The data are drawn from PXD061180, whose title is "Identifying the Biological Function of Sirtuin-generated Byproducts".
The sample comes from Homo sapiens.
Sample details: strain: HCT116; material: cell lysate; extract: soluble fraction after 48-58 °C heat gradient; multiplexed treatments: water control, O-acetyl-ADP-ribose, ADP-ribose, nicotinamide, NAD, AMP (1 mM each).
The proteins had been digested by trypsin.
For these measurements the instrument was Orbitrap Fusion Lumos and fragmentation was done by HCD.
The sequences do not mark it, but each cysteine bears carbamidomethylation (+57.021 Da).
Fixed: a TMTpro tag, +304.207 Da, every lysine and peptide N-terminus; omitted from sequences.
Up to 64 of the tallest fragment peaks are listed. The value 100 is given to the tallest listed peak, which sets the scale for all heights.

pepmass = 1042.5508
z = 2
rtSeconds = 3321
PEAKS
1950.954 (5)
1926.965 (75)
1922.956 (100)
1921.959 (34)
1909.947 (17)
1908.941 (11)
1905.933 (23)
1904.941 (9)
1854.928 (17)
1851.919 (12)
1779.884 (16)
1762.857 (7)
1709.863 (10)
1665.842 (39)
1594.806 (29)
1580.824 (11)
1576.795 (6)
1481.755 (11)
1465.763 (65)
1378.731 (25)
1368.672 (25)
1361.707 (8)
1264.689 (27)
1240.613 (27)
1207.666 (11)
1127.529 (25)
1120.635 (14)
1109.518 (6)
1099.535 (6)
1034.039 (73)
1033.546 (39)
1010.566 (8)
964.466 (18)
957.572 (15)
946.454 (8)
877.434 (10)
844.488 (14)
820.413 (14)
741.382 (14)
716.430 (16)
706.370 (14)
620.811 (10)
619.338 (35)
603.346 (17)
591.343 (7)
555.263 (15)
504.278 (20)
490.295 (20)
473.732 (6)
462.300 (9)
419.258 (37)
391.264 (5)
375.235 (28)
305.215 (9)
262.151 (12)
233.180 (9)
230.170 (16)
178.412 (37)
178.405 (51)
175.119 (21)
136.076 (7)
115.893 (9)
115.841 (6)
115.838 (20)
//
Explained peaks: imm(Y) = 136.08, y_1 = 175.12, y_2 = 262.15, tag ion = 305.22, y_3 = 375.24, a_1 = 391.26, b_1 = 419.26, a_2 = 462.30, b_2 = 490.30, y_4 = 504.28, a_3 = 591.34, y_5 = 603.35, b_3 = 619.34, b_4 = 706.37, y_6 = 716.43, b_5 = 820.41, y_7 = 844.49, b_6 = 877.43, b_7-H2O = 946.45, y_8 = 957.57, b_7 = 964.47, precursor-H2O++ = 1033.55, precursor-NH3++ = 1034.04, a_8 = 1099.54, b_8-H2O = 1109.52, y_9 = 1120.64, b_8 = 1127.53, y_10 = 1207.67, b_9 = 1240.61, y_11 = 1264.69, y_12-NH3 = 1361.71, b_10 = 1368.67, y_12 = 1378.73, y_13 = 1465.76, b_11 = 1481.76, y_14-H2O = 1576.80, b_12 = 1580.82, y_14 = 1594.81, y_15 = 1665.84, b_13 = 1709.86
Potential peptides:
#1 NAESNGSYLQLVEISR (prob. 99%)
PTMs: only the fixed ones | Formula: C83[13C]7H147N23[15N]2O31 | Calculated monoisotopic mass: 2083.0870 Da | Error: +0.0 ppm | Share of listed intensity explained: 60% | From protein: Alpha-2-HS-glycoprotein (AHSG, P12763) | Location: 172-187 | Organism: Bos taurus | Neutral mass: 2083.087 Da | Specificity: one end was not made by the enzyme | Order taken from the database: none